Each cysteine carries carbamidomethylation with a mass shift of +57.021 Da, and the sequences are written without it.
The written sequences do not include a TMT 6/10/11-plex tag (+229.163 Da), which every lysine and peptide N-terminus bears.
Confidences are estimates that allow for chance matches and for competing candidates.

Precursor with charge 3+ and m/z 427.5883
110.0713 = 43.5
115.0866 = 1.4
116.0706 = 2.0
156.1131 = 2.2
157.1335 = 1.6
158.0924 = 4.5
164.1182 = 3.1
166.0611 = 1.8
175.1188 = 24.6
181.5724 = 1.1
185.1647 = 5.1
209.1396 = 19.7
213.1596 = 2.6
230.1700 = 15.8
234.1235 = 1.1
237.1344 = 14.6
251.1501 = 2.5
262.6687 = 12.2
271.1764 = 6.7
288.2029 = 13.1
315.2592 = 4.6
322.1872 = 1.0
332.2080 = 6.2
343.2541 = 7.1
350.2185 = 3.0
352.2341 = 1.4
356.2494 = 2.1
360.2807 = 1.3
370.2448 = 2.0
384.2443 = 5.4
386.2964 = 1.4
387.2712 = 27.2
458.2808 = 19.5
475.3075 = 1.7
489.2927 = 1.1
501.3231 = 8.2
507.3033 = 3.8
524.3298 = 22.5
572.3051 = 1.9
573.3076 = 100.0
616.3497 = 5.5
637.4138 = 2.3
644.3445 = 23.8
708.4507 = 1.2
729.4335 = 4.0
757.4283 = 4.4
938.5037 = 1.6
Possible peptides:
  LDDAIHVLR - 99%
Modifications: only the fixed ones | Theoretical neutral mass: 1279.7451 Da | Share of listed intensity explained: 90% | Cleavages seen: 8 of 8 | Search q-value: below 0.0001 | Measured neutral mass: 1279.743 Da | Stretches of unproven order: none
Peak labels:
110.0713 = 43.5 immonium H
115.0866 = 1.4 ?
116.0706 = 2.0 ?
156.1131 = 2.2 ?
157.1335 = 1.6 ?
158.0924 = 4.5 y1-NH3
164.1182 = 3.1 ?
166.0611 = 1.8 ?
175.1188 = 24.6 y1
181.5724 = 1.1 ?
185.1647 = 5.1 VL-CO internal
209.1396 = 19.7 HV-CO internal
213.1596 = 2.6 VL internal
230.1700 = 15.8 cleaved tag
234.1235 = 1.1 ?
237.1344 = 14.6 HV internal
251.1501 = 2.5 IH internal
262.6687 = 12.2 y4^2
271.1764 = 6.7 y2-NH3
288.2029 = 13.1 y2
315.2592 = 4.6 a1
322.1872 = 1.0 AIH internal
332.2080 = 6.2 ?
343.2541 = 7.1 b1
350.2185 = 3.0 IHV internal
352.2341 = 1.4 ?
356.2494 = 2.1 ?
360.2807 = 1.3 ?
370.2448 = 2.0 y3-NH3
384.2443 = 5.4 ?
386.2964 = 1.4 ?
387.2712 = 27.2 y3
458.2808 = 19.5 b2
475.3075 = 1.7 ?
489.2927 = 1.1 ?
501.3231 = 8.2 ?
507.3033 = 3.8 y4-NH3
524.3298 = 22.5 y4
572.3051 = 1.9 ?
573.3076 = 100.0 b3
616.3497 = 5.5 a4
637.4138 = 2.3 y5
644.3445 = 23.8 b4
708.4507 = 1.2 y6
729.4335 = 4.0 a5
757.4283 = 4.4 b5
938.5037 = 1.6 y8

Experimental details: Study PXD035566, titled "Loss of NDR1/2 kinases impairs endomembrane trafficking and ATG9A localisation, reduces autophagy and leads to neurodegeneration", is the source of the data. Sampled organism(s): Mus musculus. Sample details: strain: C57BL/6J background; material: hippocampus; time: postnatal day 20; extract: total proteome (phospho-enrichment flow-through), high-pH reversed-phase fraction; tmt mix: 5 control and 5 Ndr1/2 double knockout hippocampi; fraction: high-pH fraction 4. Proteolysis was carried out with trypsin. Which instrument and fragmentation? Orbitrap Eclipse and HCD.